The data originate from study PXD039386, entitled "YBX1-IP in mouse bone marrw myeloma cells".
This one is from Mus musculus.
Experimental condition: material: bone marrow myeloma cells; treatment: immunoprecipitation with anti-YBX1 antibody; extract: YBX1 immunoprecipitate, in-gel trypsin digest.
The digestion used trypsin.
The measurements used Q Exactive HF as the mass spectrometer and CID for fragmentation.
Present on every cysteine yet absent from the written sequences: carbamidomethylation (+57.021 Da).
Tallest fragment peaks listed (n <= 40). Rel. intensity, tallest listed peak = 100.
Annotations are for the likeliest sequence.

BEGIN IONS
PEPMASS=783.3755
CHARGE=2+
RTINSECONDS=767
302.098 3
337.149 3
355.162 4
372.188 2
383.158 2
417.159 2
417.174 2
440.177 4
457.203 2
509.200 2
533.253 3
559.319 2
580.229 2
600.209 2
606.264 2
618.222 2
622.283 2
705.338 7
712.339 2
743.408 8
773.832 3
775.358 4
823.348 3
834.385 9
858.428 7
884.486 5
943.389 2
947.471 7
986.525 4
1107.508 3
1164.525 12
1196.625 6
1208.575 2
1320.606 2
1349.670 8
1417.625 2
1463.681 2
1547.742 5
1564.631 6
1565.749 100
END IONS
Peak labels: 417.159 (b4); 559.319 (y5); 580.229 (b5); 743.408 (y7); 823.348 (b7); 858.428 (y8); 986.525 (y9); 1349.670 (y12); 1565.749 (p)
Top candidate: TDEAYKDPSNLQGK
Confidence: probable
Lower-ranked matches: none close
Modifications: none; Molecular formula: C66H104N18O26; Bonds covered: 6 of 13; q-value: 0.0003; Protein's organism: Mus musculus; Observed mass: 1564.736 Da; Order not shown by the fragments: T1-D2, E3-A4, P8-S9, N10-K14